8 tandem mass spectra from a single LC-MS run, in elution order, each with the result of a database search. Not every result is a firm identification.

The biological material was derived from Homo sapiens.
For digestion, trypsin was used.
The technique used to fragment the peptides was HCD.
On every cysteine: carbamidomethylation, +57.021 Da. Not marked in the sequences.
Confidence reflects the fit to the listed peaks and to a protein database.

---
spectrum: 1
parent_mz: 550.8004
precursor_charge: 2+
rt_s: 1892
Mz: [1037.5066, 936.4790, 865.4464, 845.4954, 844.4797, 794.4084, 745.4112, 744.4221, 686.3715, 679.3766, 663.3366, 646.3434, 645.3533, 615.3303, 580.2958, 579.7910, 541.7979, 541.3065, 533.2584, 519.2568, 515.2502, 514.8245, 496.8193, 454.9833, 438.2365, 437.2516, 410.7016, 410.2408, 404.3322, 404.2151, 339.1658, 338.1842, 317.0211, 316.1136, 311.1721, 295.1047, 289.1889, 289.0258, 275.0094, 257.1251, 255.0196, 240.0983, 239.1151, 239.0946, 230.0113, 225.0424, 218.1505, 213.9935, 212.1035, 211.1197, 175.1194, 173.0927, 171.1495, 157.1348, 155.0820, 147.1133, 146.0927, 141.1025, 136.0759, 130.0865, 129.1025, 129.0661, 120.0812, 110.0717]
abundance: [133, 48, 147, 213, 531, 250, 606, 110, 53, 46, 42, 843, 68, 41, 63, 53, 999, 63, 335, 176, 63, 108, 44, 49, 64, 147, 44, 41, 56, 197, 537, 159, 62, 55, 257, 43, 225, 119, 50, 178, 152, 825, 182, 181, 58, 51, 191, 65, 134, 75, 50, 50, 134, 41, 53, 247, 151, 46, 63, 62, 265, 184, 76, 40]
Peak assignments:
  147.11 y1 +K
  218.15 y2 +A
  289.19 y3 +A
  404.22 y4 +N[+0.9840]
  533.26 y5 +E
  646.34 y6 +L
  745.41 y7 +V
  844.48 y8 +V
  257.13 b2 +QQ
  129.10 y1-H2O
  130.09 y1-NH3
  515.25 y5-H2O
  239.12 b2-H2O
  240.10 b2-NH3
  338.18 b3-H2O
  339.17 b3-NH3
  437.25 b4-H2O
  438.24 b4-NH3
  679.38 b6-H2O
  794.41 b7-H2O
  865.45 b8-H2O
  936.48 b9-H2O
  541.80 p-H2O^2
  316.11 int(EN[+0.9840]A)
Matches:
* QQVVLEN[+0.9840]AAK [99%]
Chemical formula: C47H81N13O17 | Error: -1.0 ppm | Intensity explained: 67% | Precursor neutral mass: 1099.586 Da | Order not shown by the fragments: none

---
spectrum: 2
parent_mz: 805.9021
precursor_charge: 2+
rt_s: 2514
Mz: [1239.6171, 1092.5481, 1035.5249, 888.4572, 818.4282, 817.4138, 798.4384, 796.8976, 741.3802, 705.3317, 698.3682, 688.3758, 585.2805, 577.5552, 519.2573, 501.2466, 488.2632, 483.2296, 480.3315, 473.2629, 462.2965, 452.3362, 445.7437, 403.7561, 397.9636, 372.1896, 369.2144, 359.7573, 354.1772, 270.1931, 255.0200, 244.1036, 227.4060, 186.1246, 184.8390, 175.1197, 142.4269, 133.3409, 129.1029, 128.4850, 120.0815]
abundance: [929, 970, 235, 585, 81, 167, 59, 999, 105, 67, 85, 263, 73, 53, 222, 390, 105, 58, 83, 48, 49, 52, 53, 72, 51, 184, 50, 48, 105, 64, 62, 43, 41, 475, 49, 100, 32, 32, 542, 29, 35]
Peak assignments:
  175.12 y1 +R
  488.26 y4 +ANQ
  688.38 y6 +SI
  817.41 y7 +E
  888.46 y8 +A
  1035.52 y9 +F
  1092.55 y10 +G
  1239.62 y11 +F
  741.38 y14^2 +GGK
  372.19 b4
  519.26 b5 +F
  354.18 b4-H2O
  501.25 b5-H2O
  705.33 b7-H2O
  796.90 p-H2O^2
  186.12 int(GK)
  120.08 immonium F
Matches:
* EGGKFGFAESIANQR [99%]
Chemical formula: C70H107N21O23 | Error: +3.0 ppm | Intensity explained: 77% | Precursor neutral mass: 1609.790 Da | Order not shown by the fragments: G2-K4, S10-I11, A12-Q14

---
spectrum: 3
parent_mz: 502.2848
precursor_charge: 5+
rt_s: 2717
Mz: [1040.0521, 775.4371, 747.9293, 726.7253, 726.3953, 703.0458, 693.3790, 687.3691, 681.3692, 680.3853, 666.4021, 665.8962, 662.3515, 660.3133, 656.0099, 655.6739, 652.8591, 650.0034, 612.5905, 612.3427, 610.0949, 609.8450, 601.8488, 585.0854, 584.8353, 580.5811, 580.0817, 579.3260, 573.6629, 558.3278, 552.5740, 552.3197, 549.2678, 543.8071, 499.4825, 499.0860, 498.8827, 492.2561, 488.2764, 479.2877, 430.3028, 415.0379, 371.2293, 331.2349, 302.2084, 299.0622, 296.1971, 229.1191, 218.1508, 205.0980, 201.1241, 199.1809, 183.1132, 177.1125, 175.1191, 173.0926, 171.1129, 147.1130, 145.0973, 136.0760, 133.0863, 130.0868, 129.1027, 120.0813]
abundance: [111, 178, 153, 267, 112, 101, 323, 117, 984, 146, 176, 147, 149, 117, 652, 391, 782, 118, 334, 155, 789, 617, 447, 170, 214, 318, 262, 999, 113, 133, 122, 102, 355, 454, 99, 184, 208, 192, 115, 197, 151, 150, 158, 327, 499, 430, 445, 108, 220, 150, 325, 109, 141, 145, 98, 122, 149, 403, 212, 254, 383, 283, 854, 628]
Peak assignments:
  147.11 y1 +K
  218.15 y2 +A
  331.23 y3 +L
  430.30 y4 +V
  558.33 y10^2
  601.85 y11^2 +S
  665.90 y12^2 +K
  579.33 y15^3 +EIY
  173.09 b2 +AT
  655.67 b17^3
  726.40 b19^3 +IV
  129.10 y1-H2O
  130.09 y1-NH3
  201.12 y2-NH3
  145.10 a2
  498.88 p-NH3^5
  120.08 immonium F
  136.08 immonium Y
  499.09 p-NH3^5 iso1
  656.01 b17^3 iso1
  666.40 y12^2 iso1
  726.73 b19^3 iso1
Matches:
* ATEKDKVEIYKSFRPGDIVLAK [99%]
Chemical formula: C114H187N29O34 | Error: +3.2 ppm | Intensity explained: 41% | Precursor neutral mass: 2506.388 Da | Order not shown by the fragments: A1-T2, E3-V7, E8-Y10, F13-D17

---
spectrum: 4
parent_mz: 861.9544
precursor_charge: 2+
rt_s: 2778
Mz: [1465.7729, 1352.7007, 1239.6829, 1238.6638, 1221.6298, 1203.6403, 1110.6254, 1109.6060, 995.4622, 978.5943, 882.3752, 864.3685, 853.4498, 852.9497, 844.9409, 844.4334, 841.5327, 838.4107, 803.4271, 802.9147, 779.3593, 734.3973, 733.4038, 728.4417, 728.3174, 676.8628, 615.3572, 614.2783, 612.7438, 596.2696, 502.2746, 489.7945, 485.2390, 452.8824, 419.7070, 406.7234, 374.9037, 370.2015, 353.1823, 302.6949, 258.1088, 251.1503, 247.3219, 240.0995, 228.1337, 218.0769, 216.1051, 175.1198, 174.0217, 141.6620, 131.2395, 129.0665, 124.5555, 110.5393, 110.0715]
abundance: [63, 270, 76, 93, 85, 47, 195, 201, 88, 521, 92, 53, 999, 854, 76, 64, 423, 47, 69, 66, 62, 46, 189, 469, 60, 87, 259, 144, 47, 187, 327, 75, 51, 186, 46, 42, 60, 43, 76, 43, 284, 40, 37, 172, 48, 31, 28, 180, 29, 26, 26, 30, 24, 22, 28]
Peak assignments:
  175.12 y1 +R
  502.27 y4 +QQA
  615.36 y5 +I
  728.44 y6 +L
  841.53 y7 +L
  978.59 y8 +H
  489.79 y8^2
  1109.61 y9 +M
  1238.66 y10 +E
  1352.70 y11 +N
  676.86 y11^2
  1465.77 y12 +I
  733.40 y12^2
  258.11 b2 +Q[+0.9840]Q
  485.24 b4 +IN
  614.28 b5 +E
  882.38 b7 +MH
  995.46 b8 +L
  1221.63 b10 +LI
  240.10 b2-H2O
  353.18 b3-H2O
  596.27 b5-H2O
  864.37 b7-H2O
  1203.64 b10-H2O
  852.95 p-H2O^2
  853.45 p-NH3^2
  228.13 int(IN)
  251.15 int(HL)
  110.07 immonium H
Matches:
* Q[+0.9840]QINEMHLLIQQAR [75%]
* QQ[+0.9840]INEMHLLIQQAR [20%]
The peaks do not settle the modification site.
Precursor neutral mass: 1721.894 Da

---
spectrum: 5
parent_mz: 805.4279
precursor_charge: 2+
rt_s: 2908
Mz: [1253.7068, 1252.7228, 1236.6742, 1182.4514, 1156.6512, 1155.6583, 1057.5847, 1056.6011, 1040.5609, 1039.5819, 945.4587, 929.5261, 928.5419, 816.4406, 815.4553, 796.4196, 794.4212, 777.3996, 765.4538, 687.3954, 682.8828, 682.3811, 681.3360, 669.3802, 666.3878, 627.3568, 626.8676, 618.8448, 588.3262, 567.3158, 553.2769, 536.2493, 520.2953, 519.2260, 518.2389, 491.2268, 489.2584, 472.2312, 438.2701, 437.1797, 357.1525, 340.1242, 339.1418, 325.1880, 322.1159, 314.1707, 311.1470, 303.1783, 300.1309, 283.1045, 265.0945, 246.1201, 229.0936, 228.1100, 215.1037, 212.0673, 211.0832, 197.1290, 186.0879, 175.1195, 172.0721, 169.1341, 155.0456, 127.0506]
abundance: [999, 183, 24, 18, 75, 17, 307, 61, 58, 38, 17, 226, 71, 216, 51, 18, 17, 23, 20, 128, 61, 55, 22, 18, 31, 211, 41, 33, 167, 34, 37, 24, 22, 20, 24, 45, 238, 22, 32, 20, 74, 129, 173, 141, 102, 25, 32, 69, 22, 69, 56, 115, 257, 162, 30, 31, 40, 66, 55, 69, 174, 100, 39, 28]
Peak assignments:
  175.12 y1 +R
  303.18 y2 +Q
  489.26 y3 +W
  588.33 y4 +V
  687.40 y5 +V
  816.44 y6 +Q[+0.9840]
  929.53 y7 +L
  1057.58 y8 +Q
  1156.65 y9 +V
  1253.71 y10 +P
  627.36 y10^2
  172.07 b2 +GN
  229.09 b3 +G
  357.15 b4 +Q
  553.28 b6 +PV
  681.34 b7 +Q
  794.42 b8 +L
  472.23 y3-NH3
  1040.56 y8-NH3
  1236.67 y10-NH3
  618.84 y10-NH3^2
  155.05 b2-NH3
  211.08 b3-H2O
  212.07 b3-NH3
  339.14 b4-H2O
  340.12 b4-NH3
  437.18 b5-NH3
  536.25 b6-NH3
  777.40 b8-NH3
  796.42 p-H2O^2
  169.13 int(PV-CO)
  186.09 int(GQ)
  197.13 int(PV)
  300.13 int(NGQ)
  325.19 int(QPV)
  438.27 int(PVQL)
  567.32 int(PVQLQ[+0.9840])
  666.39 int(PVQLQ[+0.9840]V)
Matches:
* GNGQPVQLQ[+0.9840]VVWQR [99%]
Chemical formula: C71H112N22O21 | Error: +2.5 ppm | Intensity explained: 76% | Precursor neutral mass: 1608.841 Da | Order not shown by the fragments: G1-N2

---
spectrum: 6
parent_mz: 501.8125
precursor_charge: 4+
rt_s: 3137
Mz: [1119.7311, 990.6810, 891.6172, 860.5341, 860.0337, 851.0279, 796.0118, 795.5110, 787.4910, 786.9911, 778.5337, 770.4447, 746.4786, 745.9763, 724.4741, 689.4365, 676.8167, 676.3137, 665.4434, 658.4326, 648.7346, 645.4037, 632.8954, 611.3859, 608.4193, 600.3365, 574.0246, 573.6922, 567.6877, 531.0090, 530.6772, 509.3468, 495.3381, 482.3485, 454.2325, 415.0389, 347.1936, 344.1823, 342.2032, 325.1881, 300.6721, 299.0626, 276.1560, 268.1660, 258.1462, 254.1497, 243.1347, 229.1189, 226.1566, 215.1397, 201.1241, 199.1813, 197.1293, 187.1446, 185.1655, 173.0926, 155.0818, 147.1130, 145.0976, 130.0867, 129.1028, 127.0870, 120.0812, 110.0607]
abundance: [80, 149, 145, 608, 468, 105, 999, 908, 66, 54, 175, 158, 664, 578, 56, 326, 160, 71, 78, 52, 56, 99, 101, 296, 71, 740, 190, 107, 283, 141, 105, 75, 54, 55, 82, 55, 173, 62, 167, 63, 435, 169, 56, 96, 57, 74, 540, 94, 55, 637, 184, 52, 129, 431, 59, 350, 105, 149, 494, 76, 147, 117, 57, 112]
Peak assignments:
  147.11 y1 +K
  276.16 y2 +E
  347.19 y3 +A
  600.34 y6 +PGV
  300.67 y6^2
  770.44 y8 +GL
  632.90 y12^2
  689.44 y13^2 +L
  745.98 y14^2 +I
  795.51 y15^2 +V
  530.68 y15^3
  860.03 y16^2 +E
  573.69 y16^3
  611.39 y17^3 +L
  173.09 b2 +AT
  129.10 y1-H2O
  130.09 y1-NH3
  258.15 y2-H2O
  786.99 y15-NH3^2
  851.03 y16-H2O^2
  155.08 b2-H2O
  268.17 b3-H2O
  145.10 a2
  187.14 int(TL-CO)
  197.13 int(TL-H2O)
  201.12 int(EV-CO)
  215.14 int(TL)
  226.16 int(PK)
  229.12 int(EV)
  243.13 int(LE)
  254.15 int(PGV)
  325.19 int(GLPG)
  342.20 int(LEV)
  344.18 int(TLE)
  454.23 int(PGVAE)
  482.35 int(VILR)
  495.34 int(LRPK)
  509.35 int(PKIGL)
  531.01 y15^3 iso1
  574.02 y16^3 iso1
  746.48 y14^2 iso1
  787.49 y15-NH3^2 iso1
  796.01 y15^2 iso1
  860.53 y16^2 iso1
Matches:
* ATLEVILRPKIGLPGVAEK [99%]
Chemical formula: C92H162N24O25 | Error: +3.3 ppm | Intensity explained: 85% | Precursor neutral mass: 2003.221 Da | Order not shown by the fragments: A1-T2, R8-I11, G12-L13, P14-V16

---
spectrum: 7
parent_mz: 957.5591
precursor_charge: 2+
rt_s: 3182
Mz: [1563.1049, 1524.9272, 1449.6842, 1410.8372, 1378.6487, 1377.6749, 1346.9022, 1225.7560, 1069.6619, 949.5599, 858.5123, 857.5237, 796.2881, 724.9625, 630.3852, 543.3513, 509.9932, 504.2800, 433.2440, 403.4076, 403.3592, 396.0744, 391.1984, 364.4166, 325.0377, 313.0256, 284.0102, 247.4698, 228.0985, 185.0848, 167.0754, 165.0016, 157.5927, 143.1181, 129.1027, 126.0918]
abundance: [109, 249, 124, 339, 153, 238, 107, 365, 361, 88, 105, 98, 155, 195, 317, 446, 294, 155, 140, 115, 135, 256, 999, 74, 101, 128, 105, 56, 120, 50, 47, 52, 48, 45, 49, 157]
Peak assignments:
  543.35 y5
  630.39 y6 +S
  1069.66 y10
  1225.76 y12 +GV
  1410.84 y14 +GQ
  391.20 b3 +[+42.0106]-YGK
  504.28 b4 +L
  129.10 y1-H2O
Matches:
* [+42.0106]-YGKLGQGVLVQVSPSLVK [90%]
Chemical formula: C88H148N22O25 | Error: +2.6 ppm | Intensity explained: 46% | Precursor neutral mass: 1913.104 Da | Order not shown by the fragments: Y1-K3, G5-Q6, G7-V8, L9-V12, P14-K18

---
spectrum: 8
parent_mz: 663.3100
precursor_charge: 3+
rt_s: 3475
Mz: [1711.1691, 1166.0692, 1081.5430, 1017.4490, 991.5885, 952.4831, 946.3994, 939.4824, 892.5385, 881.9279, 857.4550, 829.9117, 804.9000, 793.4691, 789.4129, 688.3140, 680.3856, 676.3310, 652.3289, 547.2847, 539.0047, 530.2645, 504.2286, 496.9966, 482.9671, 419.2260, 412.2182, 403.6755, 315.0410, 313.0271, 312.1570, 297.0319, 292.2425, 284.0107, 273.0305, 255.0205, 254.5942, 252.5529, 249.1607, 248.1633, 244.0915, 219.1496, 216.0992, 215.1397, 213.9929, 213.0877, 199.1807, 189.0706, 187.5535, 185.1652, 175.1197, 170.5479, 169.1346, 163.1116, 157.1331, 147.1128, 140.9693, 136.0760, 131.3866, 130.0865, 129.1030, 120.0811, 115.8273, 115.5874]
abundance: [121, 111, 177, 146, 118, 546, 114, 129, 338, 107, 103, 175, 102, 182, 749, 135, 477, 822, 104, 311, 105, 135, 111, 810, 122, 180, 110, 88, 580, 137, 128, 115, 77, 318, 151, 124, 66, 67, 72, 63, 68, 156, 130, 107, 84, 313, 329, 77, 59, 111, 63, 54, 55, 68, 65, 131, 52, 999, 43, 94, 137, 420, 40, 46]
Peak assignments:
  147.11 y1 +K
  248.16 y2 +T
  419.23 y4 +GN
  547.28 y5 +Q
  676.33 y6 +E
  789.41 y7 +I
  952.48 y8 +Y
  189.07 b2 +MG
  129.10 y1-H2O
  130.09 y1-NH3
  530.26 y5-NH3
  688.31 b7-NH3
  946.40 b10-H2O
  1017.45 b11-H2O
  216.10 int(GSA)
  120.08 immonium F
  136.08 immonium Y
Matches:
* MGVFAQADGSAYIEQGNTK at M+1 [60%]
* MGVFAQ[+0.9840]ADGSAYIEQGNTK [30%]
Deamidation and a 13C precursor both add about 1 Da.
Precursor neutral mass: 1986.908 Da (M+1 peak)